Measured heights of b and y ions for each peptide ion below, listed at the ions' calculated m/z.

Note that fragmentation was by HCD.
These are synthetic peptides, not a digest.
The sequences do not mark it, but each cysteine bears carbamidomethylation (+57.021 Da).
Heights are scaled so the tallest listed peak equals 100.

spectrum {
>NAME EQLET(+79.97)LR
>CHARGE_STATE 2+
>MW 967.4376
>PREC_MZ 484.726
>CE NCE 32
m/z	RelativeIntensity (%)	label
175.119	77	y1
258.108	48	b2
288.203	100	y2
356.175	26	y5++
469.217	21	y3
598.260	46	y4
711.344	97	y5
}

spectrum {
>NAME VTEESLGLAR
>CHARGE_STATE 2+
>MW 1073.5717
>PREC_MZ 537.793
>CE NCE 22
m/z	RelativeIntensity (%)	label
175.119	9	y1
201.123	73	b2
246.156	21	y2
330.166	7	b3
359.240	8	y3
416.262	74	y4
437.735	24	y8++
459.209	19	b4
488.259	41	y9++
529.346	17	y5
546.241	8	b5
616.378	51	y6
659.325	11	b6
716.346	3	b7
745.420	47	y7
829.430	4	b8
874.463	100	y8
900.467	2	b9
975.511	22	y9
}

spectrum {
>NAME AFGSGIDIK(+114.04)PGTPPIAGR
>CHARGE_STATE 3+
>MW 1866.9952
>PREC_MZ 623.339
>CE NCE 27
m/z	RelativeIntensity (%)	label
175.119	1	y1
219.113	18	b2
232.140	2	y2
257.161	6	y5++
276.134	5	b3
303.178	3	y3
305.687	45	y6++
363.166	2	b4
416.262	2	y4
420.188	3	b5
433.248	14	y9++
513.314	20	y5
554.317	14	y10++
610.367	51	y6
610.859	2	y11++
648.299	6	b7
668.373	3	y12++
711.415	4	y7
724.915	2	y13++
753.425	1	y14++
761.383	6	b8
768.436	13	y8
796.941	2	y15++
825.452	17	y16++
865.489	100	y9
1003.521	10	b9
1107.627	8	y10
1258.643	5	b12
1335.738	2	y12
}

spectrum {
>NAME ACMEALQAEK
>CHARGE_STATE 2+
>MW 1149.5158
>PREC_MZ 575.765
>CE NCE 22
m/z	RelativeIntensity (%)	label
147.113	4	y1
232.075	71	b2
276.155	6	y2
347.193	9	y3
363.116	13	b3
460.231	4	y8++
475.251	11	y4
492.158	6	b4
540.247	26	y9++
563.195	7	b5
588.335	12	y5
659.372	19	y6
676.279	6	b6
788.415	39	y7
804.338	5	b7
919.455	100	y8
}

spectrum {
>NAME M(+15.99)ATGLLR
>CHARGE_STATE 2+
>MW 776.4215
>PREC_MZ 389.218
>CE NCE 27
m/z	RelativeIntensity (%)	label
175.119	22	y1
219.080	41	b2
280.182	3	y5++
288.203	27	y2
320.127	4	b3
401.287	11	y3
458.309	63	y4
559.356	100	y5
630.393	33	y6
}

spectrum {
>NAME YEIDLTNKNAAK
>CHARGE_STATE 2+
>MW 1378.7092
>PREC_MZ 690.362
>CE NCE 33
m/z	RelativeIntensity (%)	label
147.113	14	y1
218.150	13	y2
289.187	6	y3
293.113	100	b2
403.230	13	y4
406.197	3	b3
430.253	9	y8++
487.767	13	y9++
521.224	14	b4
531.325	12	y5
544.309	19	y10++
608.830	9	y11++
645.368	20	y6
746.416	41	y7
859.500	32	y8
974.527	57	y9
977.494	2	b8
1087.611	42	y10
1091.537	2	b9
1216.653	8	y11
}

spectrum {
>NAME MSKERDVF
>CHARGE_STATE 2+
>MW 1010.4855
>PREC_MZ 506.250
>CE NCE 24
m/z	RelativeIntensity (%)	label
166.086	19	y1
219.080	15	b2
265.155	12	y2
347.175	3	b3
374.176	21	b6++
397.214	47	y6++
423.711	100	b7++
440.730	58	y7++
476.217	4	b4
536.283	9	y4
632.318	2	b5
665.325	34	y5
747.345	21	b6
793.420	32	y6
846.414	19	b7
880.452	50	y7
}